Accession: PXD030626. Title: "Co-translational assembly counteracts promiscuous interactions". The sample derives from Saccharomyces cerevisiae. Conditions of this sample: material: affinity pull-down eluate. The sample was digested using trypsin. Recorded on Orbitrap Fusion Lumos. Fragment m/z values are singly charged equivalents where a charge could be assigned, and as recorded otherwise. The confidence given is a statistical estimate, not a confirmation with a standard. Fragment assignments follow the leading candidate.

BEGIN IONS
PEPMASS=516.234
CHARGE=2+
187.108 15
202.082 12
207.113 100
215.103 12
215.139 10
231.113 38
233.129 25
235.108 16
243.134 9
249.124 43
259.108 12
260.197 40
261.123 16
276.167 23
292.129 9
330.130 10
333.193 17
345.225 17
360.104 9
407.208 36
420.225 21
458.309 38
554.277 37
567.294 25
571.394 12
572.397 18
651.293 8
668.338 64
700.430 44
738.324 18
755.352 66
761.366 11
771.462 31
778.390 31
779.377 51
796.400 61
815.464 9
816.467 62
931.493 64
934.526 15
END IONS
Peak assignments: {"y2": 276.167, "y3": 407.208, "y4": 554.277, "y6": 755.352, "y5-NH3": 651.293, "y6-NH3": 738.324, "b2-H2O": 259.108, "a2": 249.124}
Sequence: EFSNFMTR
Confidence: confident, 99%
Also possible: none
Chemical formula: C45H66N12O14S
Monoisotopic mass: 1030.4542 Da
Backbone bonds with an ion: 4 of 7
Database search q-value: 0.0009
From protein: Exocyst complex component SEC15 (SEC15, P22224)
Residues: 634-641
Neutral mass: 1030.453 Da
Residues whose order the peaks leave open: E1-F2, S3-N4, T7-R8